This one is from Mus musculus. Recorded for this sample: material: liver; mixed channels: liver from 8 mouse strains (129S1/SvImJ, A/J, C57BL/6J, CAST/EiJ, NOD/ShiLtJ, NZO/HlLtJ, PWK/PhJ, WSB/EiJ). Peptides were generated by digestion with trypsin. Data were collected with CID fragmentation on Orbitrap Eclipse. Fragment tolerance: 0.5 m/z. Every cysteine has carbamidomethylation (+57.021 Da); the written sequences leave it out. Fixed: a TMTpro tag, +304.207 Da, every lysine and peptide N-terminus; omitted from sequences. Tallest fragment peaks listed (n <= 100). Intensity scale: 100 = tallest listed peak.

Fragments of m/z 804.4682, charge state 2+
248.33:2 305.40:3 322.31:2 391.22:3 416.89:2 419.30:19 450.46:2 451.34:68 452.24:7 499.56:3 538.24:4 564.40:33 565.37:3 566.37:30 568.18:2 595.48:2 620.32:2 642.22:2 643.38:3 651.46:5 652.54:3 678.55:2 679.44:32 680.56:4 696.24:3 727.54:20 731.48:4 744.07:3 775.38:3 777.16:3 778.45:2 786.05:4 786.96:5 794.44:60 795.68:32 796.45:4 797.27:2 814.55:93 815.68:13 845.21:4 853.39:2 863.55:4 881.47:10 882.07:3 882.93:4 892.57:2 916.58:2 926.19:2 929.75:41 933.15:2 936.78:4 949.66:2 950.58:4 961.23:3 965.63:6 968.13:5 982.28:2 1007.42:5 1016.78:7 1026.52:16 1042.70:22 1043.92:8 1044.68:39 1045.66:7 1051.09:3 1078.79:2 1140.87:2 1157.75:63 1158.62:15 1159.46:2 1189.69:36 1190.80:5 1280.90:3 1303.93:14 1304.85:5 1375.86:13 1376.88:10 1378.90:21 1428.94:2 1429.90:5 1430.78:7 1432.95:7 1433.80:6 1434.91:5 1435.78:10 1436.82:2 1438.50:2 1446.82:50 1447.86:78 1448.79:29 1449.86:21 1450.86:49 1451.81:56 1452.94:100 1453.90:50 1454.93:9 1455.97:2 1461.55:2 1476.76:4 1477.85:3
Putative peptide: NFLDSYIK - 0.99
PTMs: only the fixed ones
Calculated mass: 1606.9216 Da
Error: +0.2 ppm
Explained intensity: 47%
From protein: Retinol dehydrogenase 7 (Rdh7, O88451)
Protein positions: 240-247
Protein's organism: Mus musculus
Neutral mass: 1606.922 Da
Ion assignments: 451.34 y1, 564.40 y2, 727.54 y3, 814.55 y4, 929.75 y5, 1042.70 y6, 1189.69 y7, 419.30 b1, 566.37 b2, 679.44 b3, 794.44 b4, 881.47 b5, 1044.68 b6, 1157.75 b7, 863.55 b5-18, 1026.52 b6-18, 391.22 a1, 651.46 a3, 452.24 y1 M+1, 565.37 y2 M+1, 680.56 b3 M+1, 815.68 y4 M+1, 1045.66 b6 M+1, 1158.62 b7 M+1, 1190.80 y7 M+1